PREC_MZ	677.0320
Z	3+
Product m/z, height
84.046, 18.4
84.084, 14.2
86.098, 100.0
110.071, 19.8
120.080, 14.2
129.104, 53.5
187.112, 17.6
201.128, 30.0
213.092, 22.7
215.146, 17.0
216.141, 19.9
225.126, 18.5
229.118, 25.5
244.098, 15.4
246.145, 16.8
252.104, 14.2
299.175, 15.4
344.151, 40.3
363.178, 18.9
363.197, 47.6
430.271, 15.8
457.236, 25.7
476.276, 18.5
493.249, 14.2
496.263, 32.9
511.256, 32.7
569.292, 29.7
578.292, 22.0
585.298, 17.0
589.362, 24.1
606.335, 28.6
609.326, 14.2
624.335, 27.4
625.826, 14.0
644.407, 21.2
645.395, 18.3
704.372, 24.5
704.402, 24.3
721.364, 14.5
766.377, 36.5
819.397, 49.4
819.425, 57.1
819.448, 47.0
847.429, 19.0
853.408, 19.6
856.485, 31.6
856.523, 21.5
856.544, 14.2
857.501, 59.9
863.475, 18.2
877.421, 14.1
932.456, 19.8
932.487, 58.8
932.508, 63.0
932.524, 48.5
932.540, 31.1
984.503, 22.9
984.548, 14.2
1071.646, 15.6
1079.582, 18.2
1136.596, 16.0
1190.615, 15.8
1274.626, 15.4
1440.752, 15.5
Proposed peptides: {"ELGQTLIDGGILDDIISEK": "fairly confident, 90%"}
Modifications: none
Calculated mass: 2028.0627 Da
Bonds covered: 8 of 18
Species: Homo sapiens
Measured neutral mass: 2028.074 Da
What each peak is: 86.10: imm L/I, 225.13: b2-H2O, 363.18: y3, 476.28: y4, 511.26: b5-H2O, 589.36: y5, 624.34: b6-H2O, 704.37: y6, 819.40: y7, 853.41: b8-NH3, 932.49: y8, 984.50: b10, 1079.58: b11-H2O, 1274.63: y12

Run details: In terms of species, the sample is from Homo sapiens. Digestion protease: trypsin. The measurements were made on TripleTOF 5600.